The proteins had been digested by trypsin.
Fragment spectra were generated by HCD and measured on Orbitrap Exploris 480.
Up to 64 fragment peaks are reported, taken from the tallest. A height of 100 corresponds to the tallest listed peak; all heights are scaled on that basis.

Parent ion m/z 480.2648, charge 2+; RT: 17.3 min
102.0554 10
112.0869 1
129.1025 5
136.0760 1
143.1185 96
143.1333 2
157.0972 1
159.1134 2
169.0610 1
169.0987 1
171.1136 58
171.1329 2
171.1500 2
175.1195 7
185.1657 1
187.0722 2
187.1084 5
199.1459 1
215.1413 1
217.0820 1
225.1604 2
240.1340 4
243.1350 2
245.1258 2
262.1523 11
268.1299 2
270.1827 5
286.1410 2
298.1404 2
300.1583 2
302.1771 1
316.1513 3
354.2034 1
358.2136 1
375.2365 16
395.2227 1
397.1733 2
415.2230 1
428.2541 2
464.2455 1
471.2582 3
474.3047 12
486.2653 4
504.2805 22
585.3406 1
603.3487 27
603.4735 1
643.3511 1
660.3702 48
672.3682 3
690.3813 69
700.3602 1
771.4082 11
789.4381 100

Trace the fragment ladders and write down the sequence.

Precursor at m/z 480.2648 and 2+, hence neutral mass 958.515 Da.

y ions read from the C-terminal end; the starting point is water plus a proton (19.018):
y1 175.1195: +156.1017 = R
y2 262.1523: +87.0328 = S
y3 375.2365: +113.0842 = L/I
y4 504.2805: +129.0440 = E
y5 603.3487: +99.0682 = V
y6 660.3702: +57.0215 = G
Step from the last y ion to MH+: 299.15 = a gap that fits L/I + W (order open)

b ladder, read from the N-terminal end, beginning with a proton (1.007):
b2 171.1136: +170.1063 = a gap that fits A + V, or G + L/I (order open)
b3 300.1583: +129.0447 = E

Together the steps give (170.1063 Da)EGVELSR, with each open stretch written as its mass. Mass does not tell L from I, so L stands for either.

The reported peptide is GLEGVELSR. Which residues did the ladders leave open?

170.1063 Da is GL, whose residues add up to 170.106.
Peptide mass: 958.508 Da (calculated).

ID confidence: 99%
Fragment matches:
mz,ion
175.1195,y1 +R
262.1523,y2 +S
375.2365,y3 +L
504.2805,y4 +E
603.3487,y5 +V
302.1771,y5++
660.3702,y6 +G
171.1136,b2 +GL
300.1583,b3 +E
245.1258,y2-NH3
358.2136,y3-NH3
486.2653,y4-H2O
585.3406,y5-H2O
771.4082,y7-H2O
143.1185,a2
471.2582,p-H2O++
129.1025,int. GV-CO
157.0972,int. GV
169.0610,int. EG-H2O
187.0722,int. EG
215.1413,int. LE-CO
243.1350,int. LE
268.1299,int. EGV-H2O
286.1410,int. EGV
102.0554,Imm-E
112.0869,Imm-R-NH3